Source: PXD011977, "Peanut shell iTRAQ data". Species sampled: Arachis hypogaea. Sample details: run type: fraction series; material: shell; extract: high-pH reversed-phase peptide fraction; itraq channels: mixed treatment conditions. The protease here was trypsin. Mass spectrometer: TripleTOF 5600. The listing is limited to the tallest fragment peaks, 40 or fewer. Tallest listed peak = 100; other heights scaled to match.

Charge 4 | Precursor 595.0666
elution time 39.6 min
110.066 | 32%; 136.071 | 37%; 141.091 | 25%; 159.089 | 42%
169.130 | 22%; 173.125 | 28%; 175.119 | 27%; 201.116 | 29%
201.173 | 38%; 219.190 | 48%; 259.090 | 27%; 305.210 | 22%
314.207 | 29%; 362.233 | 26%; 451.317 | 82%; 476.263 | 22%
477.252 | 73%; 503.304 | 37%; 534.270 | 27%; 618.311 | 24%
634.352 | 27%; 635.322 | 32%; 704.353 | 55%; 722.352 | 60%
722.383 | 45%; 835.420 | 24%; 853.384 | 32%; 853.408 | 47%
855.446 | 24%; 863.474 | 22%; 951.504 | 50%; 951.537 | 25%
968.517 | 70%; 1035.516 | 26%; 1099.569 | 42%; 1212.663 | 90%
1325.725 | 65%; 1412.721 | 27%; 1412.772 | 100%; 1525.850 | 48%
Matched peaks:
- y1, 175.119
- intact tag, 305.210
- int(ISL), 314.207
- b1, 362.233
- y8-NH3++, 476.263
- y5, 618.311
- b4, 634.352
- b5-NH3, 704.353
- y15-H2O++, 863.474
- y17++, 951.504
- y8, 968.517
- b8-NH3, 1035.516
- y9, 1099.569
- y10, 1212.663
- y11, 1325.725
- y12, 1412.772
- y13, 1525.850
Proposed sequence: [iTRAQ8plex]-GNGTSMISLIMPPRDQISR
Probability: 99%
Chemical formula: C93[13C]7H173N30[15N]O31S2
Calculated mass: 2376.2560 Da
Explained intensity: 46%
Bonds covered: 11 of 18
Measured neutral mass: 2376.237 Da